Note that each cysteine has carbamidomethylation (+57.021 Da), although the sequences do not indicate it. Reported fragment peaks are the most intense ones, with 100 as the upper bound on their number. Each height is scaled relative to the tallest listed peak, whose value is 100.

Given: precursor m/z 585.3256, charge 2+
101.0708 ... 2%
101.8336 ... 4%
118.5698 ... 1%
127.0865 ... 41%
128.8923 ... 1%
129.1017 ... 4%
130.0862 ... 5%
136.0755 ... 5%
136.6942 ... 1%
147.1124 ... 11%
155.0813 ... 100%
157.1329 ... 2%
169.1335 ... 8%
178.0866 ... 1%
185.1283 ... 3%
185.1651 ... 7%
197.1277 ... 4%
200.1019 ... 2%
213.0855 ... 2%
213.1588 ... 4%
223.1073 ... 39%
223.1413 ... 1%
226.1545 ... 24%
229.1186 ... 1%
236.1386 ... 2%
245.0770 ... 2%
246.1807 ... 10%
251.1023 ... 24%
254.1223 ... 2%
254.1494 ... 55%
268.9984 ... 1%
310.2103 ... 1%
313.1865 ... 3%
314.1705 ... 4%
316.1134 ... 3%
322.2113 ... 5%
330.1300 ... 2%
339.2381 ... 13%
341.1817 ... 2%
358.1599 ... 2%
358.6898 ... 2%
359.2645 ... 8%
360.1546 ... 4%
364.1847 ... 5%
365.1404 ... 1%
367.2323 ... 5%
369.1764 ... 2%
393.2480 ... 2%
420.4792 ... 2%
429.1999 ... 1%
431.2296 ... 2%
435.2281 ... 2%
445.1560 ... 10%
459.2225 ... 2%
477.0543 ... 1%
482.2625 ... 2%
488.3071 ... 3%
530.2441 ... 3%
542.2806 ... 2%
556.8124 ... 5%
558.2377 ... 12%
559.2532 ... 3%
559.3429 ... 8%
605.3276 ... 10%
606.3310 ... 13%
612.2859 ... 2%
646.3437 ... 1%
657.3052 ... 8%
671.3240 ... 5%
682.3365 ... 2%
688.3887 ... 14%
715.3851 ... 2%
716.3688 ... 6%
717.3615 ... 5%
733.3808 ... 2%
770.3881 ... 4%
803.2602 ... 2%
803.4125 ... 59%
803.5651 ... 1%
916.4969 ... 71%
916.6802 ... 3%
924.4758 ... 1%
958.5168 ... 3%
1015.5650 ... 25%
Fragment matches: {"147.1124": "y1+ +K", "246.1807": "y2+ +V", "359.2645": "y3+ +L", "488.3071": "y4+ +E", "559.3429": "y5+ +A", "688.3887": "y6+ +E", "803.4125": "y7+ +D", "916.4969": "y8+ +I", "1015.5650": "y9+ +V", "556.8124": "y10++ +P", "155.0813": "b2+ +GP", "254.1494": "b3+ +V", "367.2323": "b4+ +I", "482.2625": "b5+ +D", "682.3365": "b7+ +EA", "129.1017": "y1-H2O+", "130.0862": "y1-NH3+", "236.1386": "b3-H2O+", "127.0865": "a2+", "226.1545": "a3+", "339.2381": "a4+", "169.1335": "int. PV-CO", "185.1651": "int. VI-CO", "197.1277": "int. PV", "213.1588": "int. VI", "229.1186": "int. ID", "245.0770": "int. DE", "310.2103": "int. PVI", "314.1705": "int. AEL", "316.1134": "int. DEA", "330.1300": "int. EAE", "358.1599": "int. IDE", "429.1999": "int. IDEA", "445.1560": "int. DEAE"}
Peptide: GPVIDEAELVK
Probability: 0.99
Monoisotopic mass: 1168.6340 Da
Mass error: +2.3 ppm
Share of listed intensity explained: 71%
Cleavages seen: 10 of 10
Measured neutral mass: 1168.637 Da
Order not fixed by the main ion series: none

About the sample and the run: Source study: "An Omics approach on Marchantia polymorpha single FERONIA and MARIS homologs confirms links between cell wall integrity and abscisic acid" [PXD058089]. The sample was prepared from Marchantia polymorpha. Sample conditions: run type: fraction series; material: thallus with rhizoids; pooled conditions: Tak-1, Tak-2, Mpfer-1, Mpmri-1; extract: strong cation exchange fractionation; fraction: SCX fraction 5. Digestion protease: trypsin. Note that the data were acquired on Q Exactive Plus with HCD fragmentation.